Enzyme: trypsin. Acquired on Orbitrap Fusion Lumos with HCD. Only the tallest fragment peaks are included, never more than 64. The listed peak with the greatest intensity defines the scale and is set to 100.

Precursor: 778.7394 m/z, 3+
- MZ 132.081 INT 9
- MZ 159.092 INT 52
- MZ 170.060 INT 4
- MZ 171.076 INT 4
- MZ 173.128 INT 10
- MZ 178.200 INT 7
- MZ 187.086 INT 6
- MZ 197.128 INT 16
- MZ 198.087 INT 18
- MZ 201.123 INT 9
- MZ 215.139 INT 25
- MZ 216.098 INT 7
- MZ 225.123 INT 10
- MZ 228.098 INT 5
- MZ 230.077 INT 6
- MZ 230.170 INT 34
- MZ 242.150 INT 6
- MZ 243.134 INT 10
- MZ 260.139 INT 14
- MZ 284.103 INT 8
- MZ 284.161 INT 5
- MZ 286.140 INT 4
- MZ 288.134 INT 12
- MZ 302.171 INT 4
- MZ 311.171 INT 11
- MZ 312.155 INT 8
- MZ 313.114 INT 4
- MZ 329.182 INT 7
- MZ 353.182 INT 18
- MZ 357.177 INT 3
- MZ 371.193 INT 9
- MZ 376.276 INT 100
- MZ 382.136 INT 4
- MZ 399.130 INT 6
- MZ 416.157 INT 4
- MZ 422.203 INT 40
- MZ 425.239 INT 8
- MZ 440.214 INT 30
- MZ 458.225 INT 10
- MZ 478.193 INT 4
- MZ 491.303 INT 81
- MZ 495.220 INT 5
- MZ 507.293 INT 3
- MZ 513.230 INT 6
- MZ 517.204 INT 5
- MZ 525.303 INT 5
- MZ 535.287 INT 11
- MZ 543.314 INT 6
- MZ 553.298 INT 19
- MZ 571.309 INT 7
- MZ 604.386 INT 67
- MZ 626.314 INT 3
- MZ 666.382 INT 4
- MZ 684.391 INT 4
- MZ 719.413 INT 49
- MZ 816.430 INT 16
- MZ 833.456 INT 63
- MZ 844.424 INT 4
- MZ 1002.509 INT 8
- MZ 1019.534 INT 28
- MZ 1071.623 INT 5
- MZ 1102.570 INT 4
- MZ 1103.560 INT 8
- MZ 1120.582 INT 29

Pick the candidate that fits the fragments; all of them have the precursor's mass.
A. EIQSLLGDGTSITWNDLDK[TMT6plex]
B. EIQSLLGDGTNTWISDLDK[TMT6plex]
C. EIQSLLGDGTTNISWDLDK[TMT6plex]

Best fit: A
The number of matched b and y ions is 12 for A, 10 for B and 10 for C.

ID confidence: 0.99
What each peak is: 376.28 y1 | 491.30 y2 | 604.39 y3 | 833.46 y5 | 159.09 immonium W | 719.41 y4 | 230.17 tag ion | 440.21 b4-H2O | 1120.58 y7 | 1019.53 y6 | 215.14 a2 | 553.30 b5-H2O | 353.18 b3-H2O | 198.09 int QS-H2O | 816.43 y5-NH3 | 260.14 int TW-CO | 288.13 int TW | 311.17 int IQS-H2O | 173.13 int SL-CO | 458.23 b4 | 243.13 b2 | 225.12 b2-H2O | 201.12 int SL | 371.19 b3 | 1002.51 y6-NH3 | 1103.56 y7-NH3 | 571.31 b5 | 329.18 int IQS | 216.10 int QS | 242.15 int IQ | 230.08 int ND | 543.31 a5 | 517.20 int TWND | 284.16 int TSI-H2O | 286.14 int LGD | 416.16 int WND | 684.39 b6 | 302.17 int TSI | 1102.57 y7-H2O | 666.38 b6-H2O